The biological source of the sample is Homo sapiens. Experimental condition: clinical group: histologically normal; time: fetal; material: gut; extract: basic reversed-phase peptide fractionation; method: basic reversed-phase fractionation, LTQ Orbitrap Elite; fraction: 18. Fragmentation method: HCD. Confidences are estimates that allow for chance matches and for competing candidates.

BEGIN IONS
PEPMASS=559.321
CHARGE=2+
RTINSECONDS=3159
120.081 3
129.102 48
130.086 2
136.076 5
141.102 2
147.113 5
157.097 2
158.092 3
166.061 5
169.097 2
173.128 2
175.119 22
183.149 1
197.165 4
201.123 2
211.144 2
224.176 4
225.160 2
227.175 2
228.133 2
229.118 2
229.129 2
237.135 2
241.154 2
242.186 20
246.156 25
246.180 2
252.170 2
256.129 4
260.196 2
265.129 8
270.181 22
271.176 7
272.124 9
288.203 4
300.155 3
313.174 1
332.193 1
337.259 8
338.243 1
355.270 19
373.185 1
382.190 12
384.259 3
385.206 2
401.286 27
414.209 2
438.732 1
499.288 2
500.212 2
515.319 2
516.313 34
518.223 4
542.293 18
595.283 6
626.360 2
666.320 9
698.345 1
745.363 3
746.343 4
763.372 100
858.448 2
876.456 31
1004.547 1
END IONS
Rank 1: LKLPASFDAR (99%)
Modifications: none
Monoisotopic mass: 1116.6291 Da
Bond coverage: 7 of 9
From protein: Cathepsin B (CTSB, P07858)
Residues: 78-87
Protein's organism: Homo sapiens
Residues the ladder does not order: S6-D8
Assignments:
mz,ion
175.119,y1+
246.156,y2+
595.283,y5+
666.320,y6+
763.372,y7+
382.190,y7++
876.456,y8+
438.732,y8++
1004.547,y9+
242.186,b2+
355.270,b3+
158.092,y1-NH3+
229.129,y2-NH3+
745.363,y7-H2O+
746.343,y7-NH3+
373.185,y7-H2O++
858.448,y8-H2O+
224.176,b2-H2O+
225.160,b2-NH3+
337.259,b3-H2O+
338.243,b3-NH3+
141.102,internal-PA-CO
169.097,internal-PA
183.149,internal-LP-CO
211.144,internal-LP
256.129,internal-PAS
518.223,internal-PASFD
120.081,imm F